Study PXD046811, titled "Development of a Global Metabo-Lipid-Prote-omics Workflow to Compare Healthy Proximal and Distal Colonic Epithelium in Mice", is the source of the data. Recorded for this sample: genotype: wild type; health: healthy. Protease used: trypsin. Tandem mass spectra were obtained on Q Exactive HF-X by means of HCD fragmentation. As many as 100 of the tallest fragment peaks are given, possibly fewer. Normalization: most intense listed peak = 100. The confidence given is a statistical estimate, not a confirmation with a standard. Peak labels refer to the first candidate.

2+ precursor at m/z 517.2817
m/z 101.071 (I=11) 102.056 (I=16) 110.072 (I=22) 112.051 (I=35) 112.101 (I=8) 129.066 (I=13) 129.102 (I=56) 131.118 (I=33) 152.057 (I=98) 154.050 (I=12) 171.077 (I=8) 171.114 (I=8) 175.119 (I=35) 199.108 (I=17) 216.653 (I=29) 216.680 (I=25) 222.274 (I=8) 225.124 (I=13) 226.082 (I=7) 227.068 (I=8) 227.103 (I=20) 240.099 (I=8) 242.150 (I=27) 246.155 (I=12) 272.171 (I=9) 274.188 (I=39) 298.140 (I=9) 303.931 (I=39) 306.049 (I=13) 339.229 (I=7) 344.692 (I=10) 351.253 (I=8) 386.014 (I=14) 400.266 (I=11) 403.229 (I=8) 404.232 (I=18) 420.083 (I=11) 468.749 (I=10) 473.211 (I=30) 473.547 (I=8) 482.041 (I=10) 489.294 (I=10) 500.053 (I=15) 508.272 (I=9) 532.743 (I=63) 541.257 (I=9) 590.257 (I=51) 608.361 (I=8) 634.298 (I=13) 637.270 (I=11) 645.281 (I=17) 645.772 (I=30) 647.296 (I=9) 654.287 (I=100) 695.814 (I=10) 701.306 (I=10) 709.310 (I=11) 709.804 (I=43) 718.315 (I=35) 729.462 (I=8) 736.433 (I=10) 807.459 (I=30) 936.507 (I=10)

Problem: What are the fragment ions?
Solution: 102.056 is imm. E, 110.072 is imm. H, 175.119 is y1, 199.108 is a2, 227.103 is b2, 272.171 is y2, 298.140 is b3, 400.266 is y3, 404.232 is y8²⁺, 468.749 is y9²⁺, 508.272 is prec-H2O²⁺, 608.361 is y5, 634.298 is b7, 807.459 is y8, 936.507 is y9

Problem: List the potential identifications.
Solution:
1. PEAGAAHKPR (very high, 99%)